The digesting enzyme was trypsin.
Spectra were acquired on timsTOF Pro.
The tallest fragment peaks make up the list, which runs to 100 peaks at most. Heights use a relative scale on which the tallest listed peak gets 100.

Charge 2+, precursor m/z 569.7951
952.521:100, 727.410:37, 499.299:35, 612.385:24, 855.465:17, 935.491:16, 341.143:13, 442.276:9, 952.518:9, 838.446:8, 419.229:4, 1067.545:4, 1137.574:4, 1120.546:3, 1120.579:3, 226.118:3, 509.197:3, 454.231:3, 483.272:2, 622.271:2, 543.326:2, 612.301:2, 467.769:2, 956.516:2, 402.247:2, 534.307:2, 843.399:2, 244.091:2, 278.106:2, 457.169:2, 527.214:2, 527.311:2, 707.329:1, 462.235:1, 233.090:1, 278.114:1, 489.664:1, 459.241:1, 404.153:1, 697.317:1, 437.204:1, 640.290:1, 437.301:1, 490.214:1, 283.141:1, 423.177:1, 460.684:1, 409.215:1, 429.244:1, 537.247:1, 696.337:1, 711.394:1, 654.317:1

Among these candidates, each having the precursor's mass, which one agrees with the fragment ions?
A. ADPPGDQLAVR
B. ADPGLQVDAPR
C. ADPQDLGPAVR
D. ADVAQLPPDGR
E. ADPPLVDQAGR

C (ADPQDLGPAVR).

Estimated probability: 99%
Matched peaks: 952.521: y9, 727.410: y7, 499.299: y5, 612.385: y6, 855.465: y8, 935.491: y9-NH3, 341.143: int. DPQ, 442.276: y4, 838.446: y8-NH3, 419.229: y8-H2O 2+, 1067.545: y10, 226.118: int. PQ, 509.197: b5-H2O, 454.231: int. PQDL, 622.271: b6-H2O, 612.301: a6, 244.091: int. QD, 527.214: b5, 697.317: b7, 640.290: b6